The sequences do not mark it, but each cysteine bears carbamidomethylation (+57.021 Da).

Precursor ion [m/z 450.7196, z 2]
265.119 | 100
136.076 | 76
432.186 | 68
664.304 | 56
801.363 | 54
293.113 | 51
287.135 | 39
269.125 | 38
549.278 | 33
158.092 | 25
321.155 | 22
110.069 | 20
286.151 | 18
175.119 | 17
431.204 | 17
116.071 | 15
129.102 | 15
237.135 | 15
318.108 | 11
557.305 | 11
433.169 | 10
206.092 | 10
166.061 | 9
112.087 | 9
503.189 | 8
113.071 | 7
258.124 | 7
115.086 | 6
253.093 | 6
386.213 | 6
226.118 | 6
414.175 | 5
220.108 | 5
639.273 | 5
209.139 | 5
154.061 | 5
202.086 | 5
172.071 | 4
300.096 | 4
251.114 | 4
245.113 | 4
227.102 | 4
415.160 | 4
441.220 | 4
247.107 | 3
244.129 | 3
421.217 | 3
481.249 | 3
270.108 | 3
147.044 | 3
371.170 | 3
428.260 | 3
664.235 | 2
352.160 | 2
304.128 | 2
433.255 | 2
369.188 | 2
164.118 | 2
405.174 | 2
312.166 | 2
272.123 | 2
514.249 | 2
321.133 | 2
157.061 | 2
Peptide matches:
- VHDYGPGR (secure, 99%)
Mods: none | Monoisotopic mass: 899.4250 Da | Matched intensity: 37% | Bond coverage: 5 of 7 | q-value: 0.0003 | Observed mass: 899.425 Da
Peak assignments:
110.069  imm H
112.087  imm R-17
136.076  imm Y
158.092  y1-17
175.119  y1
209.139  a2
237.135  b2
312.166  y3-17
352.160  b3
369.188  y4-17
386.213  y4
433.169  int DYGP
549.278  y5
664.304  y6
801.363  y7

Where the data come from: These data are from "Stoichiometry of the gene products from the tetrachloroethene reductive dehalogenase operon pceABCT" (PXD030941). Enzyme: trypsin. MS used: Orbitrap Exploris 480.